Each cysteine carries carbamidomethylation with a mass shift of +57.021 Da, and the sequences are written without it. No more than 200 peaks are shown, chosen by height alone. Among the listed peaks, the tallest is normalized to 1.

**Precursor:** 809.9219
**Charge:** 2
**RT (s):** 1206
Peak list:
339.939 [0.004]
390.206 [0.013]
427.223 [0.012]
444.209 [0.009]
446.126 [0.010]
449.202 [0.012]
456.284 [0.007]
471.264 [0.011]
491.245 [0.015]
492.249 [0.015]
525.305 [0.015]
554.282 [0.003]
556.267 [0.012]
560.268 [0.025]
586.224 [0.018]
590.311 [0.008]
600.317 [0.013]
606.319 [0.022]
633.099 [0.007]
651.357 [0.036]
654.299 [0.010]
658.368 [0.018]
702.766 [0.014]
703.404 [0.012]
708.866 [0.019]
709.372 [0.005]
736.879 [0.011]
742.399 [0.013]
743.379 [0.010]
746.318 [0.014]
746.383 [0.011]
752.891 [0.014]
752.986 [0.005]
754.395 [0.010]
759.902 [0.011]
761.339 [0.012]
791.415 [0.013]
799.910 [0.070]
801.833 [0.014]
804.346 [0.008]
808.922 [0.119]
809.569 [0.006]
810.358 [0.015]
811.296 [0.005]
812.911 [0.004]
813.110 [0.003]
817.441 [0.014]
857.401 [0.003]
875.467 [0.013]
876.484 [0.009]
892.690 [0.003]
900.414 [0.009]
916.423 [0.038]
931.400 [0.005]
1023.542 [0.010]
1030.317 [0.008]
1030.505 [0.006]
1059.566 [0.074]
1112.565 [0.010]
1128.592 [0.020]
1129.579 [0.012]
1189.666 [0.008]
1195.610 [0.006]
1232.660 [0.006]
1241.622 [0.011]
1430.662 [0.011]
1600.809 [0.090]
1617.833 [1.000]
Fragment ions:
  390.21 y3 +QDK
  491.25 y4 +T
  590.31 y5 +V
  703.40 y6 +L
  1059.57 y9 +NEI
  651.36 y11(2+) +NK
  708.87 y12(2+) +D
  560.27 b5
  916.42 b8 +NEI
  1128.59 b10 +LV
  736.88 b13(2+) +TQD
  606.32 b11-H2O(2+)
  709.37 y12(2+) isotope
Rank 1: TTDNKNEILVTQDK
Match confidence: 0.99
Also possible: none
Calculated mass: 1617.8210 Da; Precursor mass error: +5.1 ppm; Explained intensity: 14%; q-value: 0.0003; Protein match: TonB-dependent receptor (Fjoh_1696, A5FJ96); Location: 727-740; Observed mass: 1617.829 Da; Order not fixed by the main ion series: N4-K5, N6-I8, Q12-D13

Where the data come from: The sample material stems from Flavobacterium johnsoniae. The sample: medium: CYE medium. Digested with trypsin. MS instrument: timsTOF Pro.